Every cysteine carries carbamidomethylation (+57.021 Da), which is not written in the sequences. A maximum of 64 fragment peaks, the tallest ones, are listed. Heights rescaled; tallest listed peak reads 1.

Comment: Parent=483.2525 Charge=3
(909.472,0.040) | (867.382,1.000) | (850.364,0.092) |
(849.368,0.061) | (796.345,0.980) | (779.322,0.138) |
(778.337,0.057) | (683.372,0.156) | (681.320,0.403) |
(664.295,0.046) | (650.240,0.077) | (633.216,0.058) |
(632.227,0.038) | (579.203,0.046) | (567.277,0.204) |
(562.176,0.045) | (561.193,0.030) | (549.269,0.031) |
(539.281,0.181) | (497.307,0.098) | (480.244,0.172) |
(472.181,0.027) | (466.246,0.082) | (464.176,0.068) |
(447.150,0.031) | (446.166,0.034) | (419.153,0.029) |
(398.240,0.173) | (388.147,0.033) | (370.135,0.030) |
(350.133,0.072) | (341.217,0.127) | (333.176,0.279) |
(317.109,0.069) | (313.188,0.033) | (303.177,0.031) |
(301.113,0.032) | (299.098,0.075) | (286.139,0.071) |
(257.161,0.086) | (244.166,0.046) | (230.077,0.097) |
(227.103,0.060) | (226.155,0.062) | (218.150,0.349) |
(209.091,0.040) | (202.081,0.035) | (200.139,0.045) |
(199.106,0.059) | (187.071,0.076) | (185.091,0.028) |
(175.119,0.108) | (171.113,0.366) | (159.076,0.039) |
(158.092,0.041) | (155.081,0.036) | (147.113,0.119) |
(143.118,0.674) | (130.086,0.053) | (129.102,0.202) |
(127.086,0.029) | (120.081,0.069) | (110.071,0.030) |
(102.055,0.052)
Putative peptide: KPSPEPEGEVGPPK
Assignment confidence: 99%
Other possibilities: -
Modifications: none; Formula: C64H102N16O22; Error: +0.1 ppm; Intensity explained: 21%; Bonds covered: 9 of 13; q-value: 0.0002; Precursor neutral mass: 1446.736 Da
Assigned peaks:
171.113	y3++
129.102	y1-H2O
539.281	b5
398.240	y4
683.372	y7
341.217	y3
147.113	y1
497.307	y5
226.155	b2
130.086	y1-NH3
102.055	Imm-E
244.166	y2
909.472	y9
313.188	b3

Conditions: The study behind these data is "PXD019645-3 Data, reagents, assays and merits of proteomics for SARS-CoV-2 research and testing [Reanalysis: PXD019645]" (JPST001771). Sample conditions: material: cells. The proteins were cleaved with trypsin. Source instrument: Orbitrap Fusion Lumos.